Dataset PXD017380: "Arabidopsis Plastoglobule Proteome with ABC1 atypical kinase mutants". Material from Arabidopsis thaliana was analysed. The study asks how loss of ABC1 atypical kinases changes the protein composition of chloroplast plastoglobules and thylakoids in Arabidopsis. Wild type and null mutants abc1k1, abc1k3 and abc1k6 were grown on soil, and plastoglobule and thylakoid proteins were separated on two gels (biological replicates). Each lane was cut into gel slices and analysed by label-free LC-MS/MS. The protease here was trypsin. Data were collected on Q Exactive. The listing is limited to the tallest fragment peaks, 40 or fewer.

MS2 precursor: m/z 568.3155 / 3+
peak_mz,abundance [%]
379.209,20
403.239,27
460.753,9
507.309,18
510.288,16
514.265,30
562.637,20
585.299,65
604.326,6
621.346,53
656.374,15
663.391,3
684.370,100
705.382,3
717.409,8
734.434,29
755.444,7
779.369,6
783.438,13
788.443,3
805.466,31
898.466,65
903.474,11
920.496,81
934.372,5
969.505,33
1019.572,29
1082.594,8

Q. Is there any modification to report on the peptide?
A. No, nothing to report.

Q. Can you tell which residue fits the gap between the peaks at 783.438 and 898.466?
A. Subtraction gives 115.028, which matches the residue mass of aspartate (D) (115.027).

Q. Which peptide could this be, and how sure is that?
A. RIEDAVVDALNKGFR
Estimated probability: 99%
Close rivals: none close

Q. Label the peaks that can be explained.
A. 379.209 = y3, 507.309 = y4, 621.346 = y5, 734.434 = y6, 805.466 = y7, 403.239 = y7^2, 920.496 = y8, 460.753 = y8^2, 1019.572 = y9, 510.288 = y9^2, 514.265 = b4, 585.299 = b5, 684.370 = b6, 783.438 = b7, 898.466 = b8, 969.505 = b9, 1082.594 = b10, 604.326 = y5-17, 717.409 = y6-17, 788.443 = y7-17, 903.474 = y8-17, 656.374 = a6, 755.444 = a7, 562.637 = p-17^3